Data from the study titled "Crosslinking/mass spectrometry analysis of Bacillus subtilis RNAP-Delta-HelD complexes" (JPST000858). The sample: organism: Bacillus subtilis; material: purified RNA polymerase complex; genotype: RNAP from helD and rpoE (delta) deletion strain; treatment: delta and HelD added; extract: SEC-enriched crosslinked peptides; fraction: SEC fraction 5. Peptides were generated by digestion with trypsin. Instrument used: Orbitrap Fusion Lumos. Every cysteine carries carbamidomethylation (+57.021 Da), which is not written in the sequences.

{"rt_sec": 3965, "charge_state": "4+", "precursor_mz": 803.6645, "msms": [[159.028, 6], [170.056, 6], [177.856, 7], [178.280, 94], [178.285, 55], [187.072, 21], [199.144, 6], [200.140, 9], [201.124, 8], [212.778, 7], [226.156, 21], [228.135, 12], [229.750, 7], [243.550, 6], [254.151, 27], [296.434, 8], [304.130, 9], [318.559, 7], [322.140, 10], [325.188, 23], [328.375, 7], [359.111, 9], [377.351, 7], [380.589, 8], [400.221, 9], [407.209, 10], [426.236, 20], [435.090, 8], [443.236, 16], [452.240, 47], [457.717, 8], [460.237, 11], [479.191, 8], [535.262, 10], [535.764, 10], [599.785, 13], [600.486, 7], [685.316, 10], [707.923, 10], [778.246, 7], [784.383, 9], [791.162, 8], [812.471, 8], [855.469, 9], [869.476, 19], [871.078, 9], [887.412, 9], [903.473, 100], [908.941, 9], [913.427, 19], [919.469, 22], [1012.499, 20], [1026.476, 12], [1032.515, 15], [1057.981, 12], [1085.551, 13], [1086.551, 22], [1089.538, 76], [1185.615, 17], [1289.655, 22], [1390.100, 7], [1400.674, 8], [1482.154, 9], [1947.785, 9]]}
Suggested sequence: NLATGNDVEVGEAVGIIAAQSIGEPGTQLTMR
Confidence in the match: low
Fragment assignments: {"a2": 200.140, "b2": 228.135, "b4": 400.221, "y3": 407.209, "y8-H2O++": 443.236, "y8++": 452.240, "y8": 903.473, "y9": 1032.515, "y10": 1089.538, "y12": 1289.655}